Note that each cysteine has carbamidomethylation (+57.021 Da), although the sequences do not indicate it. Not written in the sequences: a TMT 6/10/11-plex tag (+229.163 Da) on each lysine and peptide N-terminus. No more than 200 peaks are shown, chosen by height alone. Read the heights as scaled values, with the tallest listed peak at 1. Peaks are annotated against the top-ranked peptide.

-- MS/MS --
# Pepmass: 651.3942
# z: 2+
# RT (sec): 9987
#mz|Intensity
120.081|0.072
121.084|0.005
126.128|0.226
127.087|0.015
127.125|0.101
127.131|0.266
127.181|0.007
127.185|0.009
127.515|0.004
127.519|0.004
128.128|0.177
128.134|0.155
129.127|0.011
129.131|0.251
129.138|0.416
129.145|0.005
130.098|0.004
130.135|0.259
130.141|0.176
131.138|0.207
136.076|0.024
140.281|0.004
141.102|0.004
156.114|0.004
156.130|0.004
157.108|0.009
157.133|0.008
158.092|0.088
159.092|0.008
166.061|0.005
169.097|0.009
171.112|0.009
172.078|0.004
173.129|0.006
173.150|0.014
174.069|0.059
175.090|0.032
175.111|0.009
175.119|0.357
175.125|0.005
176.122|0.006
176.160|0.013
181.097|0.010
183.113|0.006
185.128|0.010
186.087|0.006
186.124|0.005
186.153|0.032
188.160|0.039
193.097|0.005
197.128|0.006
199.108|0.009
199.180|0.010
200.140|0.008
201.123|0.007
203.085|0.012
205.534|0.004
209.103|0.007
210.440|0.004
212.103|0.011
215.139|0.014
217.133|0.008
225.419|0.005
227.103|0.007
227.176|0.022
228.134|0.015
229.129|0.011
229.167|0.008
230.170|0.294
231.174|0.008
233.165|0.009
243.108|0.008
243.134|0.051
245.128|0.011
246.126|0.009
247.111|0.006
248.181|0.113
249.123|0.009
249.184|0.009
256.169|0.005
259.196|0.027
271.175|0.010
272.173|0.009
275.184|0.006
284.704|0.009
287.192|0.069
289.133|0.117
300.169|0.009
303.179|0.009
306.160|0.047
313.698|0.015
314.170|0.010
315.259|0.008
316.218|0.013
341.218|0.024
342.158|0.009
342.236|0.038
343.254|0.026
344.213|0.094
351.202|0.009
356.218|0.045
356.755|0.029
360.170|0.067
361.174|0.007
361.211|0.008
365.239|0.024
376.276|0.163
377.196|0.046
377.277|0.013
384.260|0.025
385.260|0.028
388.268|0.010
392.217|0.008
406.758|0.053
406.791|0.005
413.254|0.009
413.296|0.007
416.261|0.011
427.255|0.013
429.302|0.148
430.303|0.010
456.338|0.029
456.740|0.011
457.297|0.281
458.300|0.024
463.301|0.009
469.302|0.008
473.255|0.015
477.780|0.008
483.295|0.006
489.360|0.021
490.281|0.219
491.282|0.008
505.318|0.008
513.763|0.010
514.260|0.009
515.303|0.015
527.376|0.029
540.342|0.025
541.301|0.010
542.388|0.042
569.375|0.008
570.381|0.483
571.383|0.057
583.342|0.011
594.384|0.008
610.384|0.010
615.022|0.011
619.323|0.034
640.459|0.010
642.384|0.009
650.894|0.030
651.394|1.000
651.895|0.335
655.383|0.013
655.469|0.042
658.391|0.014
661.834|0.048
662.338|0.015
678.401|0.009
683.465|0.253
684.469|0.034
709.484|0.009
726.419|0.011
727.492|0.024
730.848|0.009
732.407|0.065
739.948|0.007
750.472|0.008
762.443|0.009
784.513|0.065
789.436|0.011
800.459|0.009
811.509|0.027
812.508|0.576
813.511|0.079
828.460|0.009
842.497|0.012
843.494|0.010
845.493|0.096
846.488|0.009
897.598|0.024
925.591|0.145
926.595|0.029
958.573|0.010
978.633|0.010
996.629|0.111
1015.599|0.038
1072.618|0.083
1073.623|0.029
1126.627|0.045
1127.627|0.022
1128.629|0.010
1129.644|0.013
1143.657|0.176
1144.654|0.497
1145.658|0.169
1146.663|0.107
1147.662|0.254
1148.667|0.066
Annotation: 175.12: y1 +R; 306.16: y2 +M; 377.20: y3 +A; 490.28: y4 +L; 619.32: y5 +E; 732.41: y6 +I; 845.49: y7 +L; 958.57: y8 +I; 1015.60: y9 +G; 287.19: b1 +G; 344.21: b2 +G; 457.30: b3 +I; 570.38: b4 +L; 683.47: b5 +I; 812.51: b6 +E; 925.59: b7 +L; 996.63: b8 +A; 157.11: y1-H2O; 158.09: y1-NH3; 289.13: y2-NH3; 360.17: y3-NH3; 473.26: y4-NH3; 828.46: y7-NH3; 259.20: a1; 316.22: a2; 429.30: a3; 542.39: a4; 655.47: a5; 784.51: a6; 897.60: a7; 642.38: precursor-H2O 2+; 651.39: precursor 2+; 157.13: int LA-CO; 171.11: int GI; 175.09: int AM-CO; 185.13: int LA; 199.18: int IL-CO; 203.09: int AM; 215.14: int IE-CO; 227.18: int IL; 243.13: int IE; 314.17: int ELA; 356.22: int LIE; 427.26: int IELA; 469.30: int ILIE; 230.17: tag ion; 126.13: reporter; 127.13: reporter; 127.13: reporter; 128.13: reporter; 128.13: reporter; 129.13: reporter; 129.13: reporter; 129.14: reporter; 129.15: reporter; 130.14: reporter; 130.14: reporter; 131.14: reporter; 176.12: y1 M+1; 231.17: tag ion M+1; 361.17: y3-NH3 M+1; 430.30: a3 M+1; 458.30: b3 M+1; 491.28: y4 M+1; 571.38: b4 M+1; 651.90: precursor 2+ M+1; 684.47: b5 M+1; 813.51: b6 M+1; 926.60: b7 M+1
Match: GGILIELAMR, probability 0.99
Modified residues: only the fixed ones | Mass error: -0.1 ppm | Share of listed intensity explained: 71% | Bonds covered: 9 of 9 | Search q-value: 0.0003 | Protein match: Golgi phosphoprotein 3-like (GOLPH3L, Q9H4A5) | Location: 77-86 | Organism: Homo sapiens | Measured neutral mass: 1300.774 Da

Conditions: Sample source (organism): Homo sapiens. Recorded for this sample: material: lung tissue; clinical group: never-smoker lung adenocarcinoma without EGFR or ALK alteration; extract: tryptic peptides, high-pH reversed-phase fraction, global proteome; fraction: 20. The digest was prepared with trypsin. The mass spectrometer used was Q Exactive, with HCD as the fragmentation method.